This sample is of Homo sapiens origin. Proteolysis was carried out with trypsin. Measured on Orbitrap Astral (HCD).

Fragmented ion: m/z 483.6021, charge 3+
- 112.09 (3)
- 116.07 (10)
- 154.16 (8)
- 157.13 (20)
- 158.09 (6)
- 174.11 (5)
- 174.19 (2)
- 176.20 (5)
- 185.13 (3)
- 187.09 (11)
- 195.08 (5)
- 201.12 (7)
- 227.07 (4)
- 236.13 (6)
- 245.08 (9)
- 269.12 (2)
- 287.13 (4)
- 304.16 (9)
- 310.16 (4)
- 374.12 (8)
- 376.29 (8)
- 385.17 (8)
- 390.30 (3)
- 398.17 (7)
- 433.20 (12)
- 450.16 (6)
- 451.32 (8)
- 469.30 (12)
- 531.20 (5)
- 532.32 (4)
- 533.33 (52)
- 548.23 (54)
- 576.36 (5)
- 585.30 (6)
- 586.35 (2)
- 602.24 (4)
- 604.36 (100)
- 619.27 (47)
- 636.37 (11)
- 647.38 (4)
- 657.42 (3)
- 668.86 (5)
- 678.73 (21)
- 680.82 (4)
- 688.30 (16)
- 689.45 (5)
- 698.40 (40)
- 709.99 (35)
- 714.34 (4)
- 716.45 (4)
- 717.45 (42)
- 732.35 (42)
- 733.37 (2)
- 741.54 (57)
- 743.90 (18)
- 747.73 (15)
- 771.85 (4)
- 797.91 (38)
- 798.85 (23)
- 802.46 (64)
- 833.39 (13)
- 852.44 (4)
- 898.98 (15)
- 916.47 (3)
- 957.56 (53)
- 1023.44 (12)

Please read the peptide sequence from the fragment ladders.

The neutral mass of the precursor (m/z 483.6021, 3+) is 1447.784 Da.

y series | from C-terminus | start H2O + H+ (19.018):
y2 304.16: +285.14 = maybe E + R, or V + W; order not shown
y3 433.20: +129.04 = E
y4 548.23: +115.03 = D
y5 619.27: +71.04 = A
y6 732.35: +113.08 = L/I
y8 916.47: +184.12 = maybe A + L/I; order not shown
Going from the last y ion to the whole peptide (MH+): 532.32 = maybe D + L/I, or E + V, after taking off the terminal +304.21; order not shown

The b-ion series, read from the N-terminus, with a start of 1.007 (one proton):
b2 533.33: +532.32 = maybe D + L/I, or E + V, after taking off the terminal +304.21; order not shown
b3 604.36: +71.03 = A
b4 717.45: +113.09 = L/I

Sequence with mass gaps: {532.32}ALLADE{285.14}. Mass does not tell L from I, so L stands for either.

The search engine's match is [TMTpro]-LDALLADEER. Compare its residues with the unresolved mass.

532.32: [TMTpro]-LD, 532.318 by calculation
285.14: ER, 285.144 by calculation
Its calculated mass is 1447.784 Da, and the precursor gives 1447.784.

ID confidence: almost certain
What each peak is: {"imm R-NH3": 112.09, "y1-NH3": 158.09, "y2-NH3": 287.13, "y2": 304.16, "int(DEE)": 374.12, "a1": 390.30, "y3": 433.20, "y4-NH3": 531.20, "b2": 533.33, "y4": 548.23, "a3": 576.36, "b3-H2O": 586.35, "y5-NH3": 602.24, "b3": 604.36, "y5": 619.27, "a4": 689.45, "y6-H2O": 714.34, "b4": 717.45, "y6": 732.35, "y8": 916.47}